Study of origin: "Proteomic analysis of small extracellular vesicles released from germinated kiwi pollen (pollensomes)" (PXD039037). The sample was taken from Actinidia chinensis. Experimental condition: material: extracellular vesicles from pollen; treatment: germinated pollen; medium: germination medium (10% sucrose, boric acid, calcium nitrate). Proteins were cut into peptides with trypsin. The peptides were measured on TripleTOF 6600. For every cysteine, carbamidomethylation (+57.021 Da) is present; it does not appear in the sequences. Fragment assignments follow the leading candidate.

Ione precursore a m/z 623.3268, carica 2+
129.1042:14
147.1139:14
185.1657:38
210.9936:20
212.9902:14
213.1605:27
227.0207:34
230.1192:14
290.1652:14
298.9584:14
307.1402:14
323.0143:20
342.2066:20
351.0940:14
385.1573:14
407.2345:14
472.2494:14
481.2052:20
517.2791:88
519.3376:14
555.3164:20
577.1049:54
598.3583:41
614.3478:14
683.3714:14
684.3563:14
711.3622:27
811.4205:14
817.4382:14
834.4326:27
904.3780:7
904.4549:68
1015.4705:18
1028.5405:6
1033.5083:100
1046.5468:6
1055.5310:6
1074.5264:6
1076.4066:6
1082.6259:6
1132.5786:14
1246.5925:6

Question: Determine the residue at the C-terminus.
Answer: K, that is, lysine.

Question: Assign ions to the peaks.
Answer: 129.1042 y1-H2O, 147.1139 y1, 185.1657 a2, 213.1605 b2, 307.1402 y2, 342.2066 b3, 517.2791 y4, 711.3622 b8-H2O, 817.4382 y8, 904.4549 y9, 1015.4705 y10-H2O, 1033.5083 y10, 1132.5786 y11

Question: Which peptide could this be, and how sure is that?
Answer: IVESGGSVPICK
Probability: 99%
Also possible: none in contention

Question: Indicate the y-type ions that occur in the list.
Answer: y1, y2, y4, y8, y9, y10 and y11.